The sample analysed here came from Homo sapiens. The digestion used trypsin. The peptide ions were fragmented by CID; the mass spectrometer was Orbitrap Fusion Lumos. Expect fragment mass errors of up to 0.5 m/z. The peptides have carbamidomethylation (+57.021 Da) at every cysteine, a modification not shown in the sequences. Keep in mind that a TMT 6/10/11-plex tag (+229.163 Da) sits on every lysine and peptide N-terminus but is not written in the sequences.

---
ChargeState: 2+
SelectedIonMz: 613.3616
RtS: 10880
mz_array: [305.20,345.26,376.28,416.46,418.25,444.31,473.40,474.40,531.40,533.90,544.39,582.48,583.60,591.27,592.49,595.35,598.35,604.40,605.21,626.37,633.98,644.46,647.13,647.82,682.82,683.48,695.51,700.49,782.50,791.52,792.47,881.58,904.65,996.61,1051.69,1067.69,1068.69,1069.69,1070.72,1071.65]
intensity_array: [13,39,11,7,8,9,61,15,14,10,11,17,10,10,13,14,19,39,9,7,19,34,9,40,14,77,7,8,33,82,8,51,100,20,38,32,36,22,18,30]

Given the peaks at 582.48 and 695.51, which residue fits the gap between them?
The gap is 113.03, which matches leucine or isoleucine (L/I), residue mass 113.08.

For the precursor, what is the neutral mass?
Taking the proton mass 1.00728 off the m/z and then multiplying by 2 gives 1224.709 Da.

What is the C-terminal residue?
R, that is, arginine.

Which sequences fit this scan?
DVSLFLFR
Conf.: 99%

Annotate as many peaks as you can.
b6: 904.65
b5: 791.52
y7: 881.58
parent-H2O^2: 604.40
b1: 345.26
b7: 1051.69
b4: 644.46
y6: 782.50
y4: 582.48
b3: 531.40
y2-NH3: 305.20
b2: 444.31
y3-NH3: 418.25
b5 isotope: 792.47
a2: 416.46
y5: 695.51
b4-H2O: 626.37

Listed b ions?
b1, b2, b3, b4, b5, b6 and b7.

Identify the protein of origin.
Cell cycle checkpoint protein RAD17 (RAD17, O75943), residues 391 to 398.